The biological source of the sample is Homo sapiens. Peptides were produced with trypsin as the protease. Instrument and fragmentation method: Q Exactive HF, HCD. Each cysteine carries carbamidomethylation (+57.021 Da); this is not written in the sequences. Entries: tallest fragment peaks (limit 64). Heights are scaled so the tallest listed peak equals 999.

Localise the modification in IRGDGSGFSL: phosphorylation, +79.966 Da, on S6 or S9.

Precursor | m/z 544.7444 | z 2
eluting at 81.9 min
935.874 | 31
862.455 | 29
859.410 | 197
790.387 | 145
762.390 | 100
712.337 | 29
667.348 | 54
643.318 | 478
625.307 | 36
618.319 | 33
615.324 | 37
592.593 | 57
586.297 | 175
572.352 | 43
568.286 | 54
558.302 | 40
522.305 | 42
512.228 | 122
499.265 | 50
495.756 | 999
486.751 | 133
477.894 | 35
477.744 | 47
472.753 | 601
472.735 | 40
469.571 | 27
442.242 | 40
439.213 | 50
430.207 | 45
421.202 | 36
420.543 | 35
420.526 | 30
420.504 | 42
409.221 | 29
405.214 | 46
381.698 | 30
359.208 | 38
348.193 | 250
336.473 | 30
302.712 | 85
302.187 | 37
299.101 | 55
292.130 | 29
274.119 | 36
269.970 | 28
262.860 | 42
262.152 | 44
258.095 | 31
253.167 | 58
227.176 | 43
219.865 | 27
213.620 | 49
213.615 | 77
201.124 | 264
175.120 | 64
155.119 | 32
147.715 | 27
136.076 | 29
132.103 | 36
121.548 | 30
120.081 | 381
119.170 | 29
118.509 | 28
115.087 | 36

For b6 at 586.297, b7 at 643.318 and b8 at 790.387, S9 gives a match and placement on S6 gives none. S9 bears the modification, and the peptide is IRGDGSGFS[Phospho]L.

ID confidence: almost certain
Explained peaks: precursor-98^2 = 495.756; b7 = 643.318; F immonium = 120.081; y2-98 = 201.124; y3-98 = 348.193; b9-98 = 859.410; b6 = 586.297; b8 = 790.387; a8 = 762.390; b2-17 = 253.167; y2 = 299.101; b6-18 = 568.286; y9-98^2 = 439.213; b5 = 499.265; y4-98 = 405.214; b9-98^2 = 430.207; a6 = 558.302; b4 = 442.242; a7 = 615.324; y1 = 132.103; internal SGF-18 = 274.119; b7-18 = 625.307; internal SGF = 292.130